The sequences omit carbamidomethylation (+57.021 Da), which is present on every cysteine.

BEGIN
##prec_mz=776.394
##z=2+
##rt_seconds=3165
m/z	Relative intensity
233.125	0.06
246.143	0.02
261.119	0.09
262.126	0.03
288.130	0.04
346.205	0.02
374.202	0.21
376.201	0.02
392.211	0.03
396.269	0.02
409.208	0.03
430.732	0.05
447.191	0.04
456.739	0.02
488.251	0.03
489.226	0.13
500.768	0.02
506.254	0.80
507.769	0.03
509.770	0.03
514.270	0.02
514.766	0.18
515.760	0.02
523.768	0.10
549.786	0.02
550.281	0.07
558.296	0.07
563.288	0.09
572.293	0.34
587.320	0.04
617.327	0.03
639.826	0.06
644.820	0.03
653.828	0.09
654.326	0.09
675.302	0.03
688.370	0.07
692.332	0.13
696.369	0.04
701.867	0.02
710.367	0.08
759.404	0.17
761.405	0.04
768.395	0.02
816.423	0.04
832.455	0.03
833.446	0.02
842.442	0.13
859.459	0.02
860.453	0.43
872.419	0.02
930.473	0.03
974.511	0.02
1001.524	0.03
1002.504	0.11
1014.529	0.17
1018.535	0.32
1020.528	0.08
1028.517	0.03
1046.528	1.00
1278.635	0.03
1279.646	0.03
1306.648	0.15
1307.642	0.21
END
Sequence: RPGIYTATWPYLN
Probability: 99%
Formula: C74H106N18O19 | Monoisotopic mass: 1550.7882 Da | Matched intensity: 80% | Backbone bonds with an ion: 8 of 12 | Cleavage: one end was not made by the enzyme | Residues the ladder does not order: R1-Y5
Peak labels: 233.125 PY-CO internal, 246.143 y2, 261.119 PY internal, 288.130 TW internal, 374.202 PYL internal, 409.208 y3, 430.732 b8(2+), 489.226 y4-NH3, 506.254 y4, 514.766 b9-H2O(2+), 523.768 b9(2+), 563.288 b10-H2O(2+), 572.293 b10(2+), 587.320 b5, 644.820 b11-H2O(2+), 653.828 b11(2+), 654.326 b11(2+) 13C, 675.302 y5-NH3, 688.370 b6, 692.332 y5, 710.367 b12(2+), 759.404 b7, 832.455 a8, 842.442 b8-H2O, 860.453 b8, 1018.535 a9, 1028.517 b9-H2O, 1046.528 b9, 1306.648 b11, 1307.642 b11 13C

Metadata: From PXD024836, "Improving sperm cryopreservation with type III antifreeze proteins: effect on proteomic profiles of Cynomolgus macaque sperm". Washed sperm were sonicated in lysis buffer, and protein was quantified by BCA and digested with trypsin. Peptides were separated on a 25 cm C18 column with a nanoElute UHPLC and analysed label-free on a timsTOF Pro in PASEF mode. Recorded for this sample: organism: Macaca fascicularis; material: sperm. The proteins had been digested by trypsin. For these measurements the instrument was timsTOF Pro.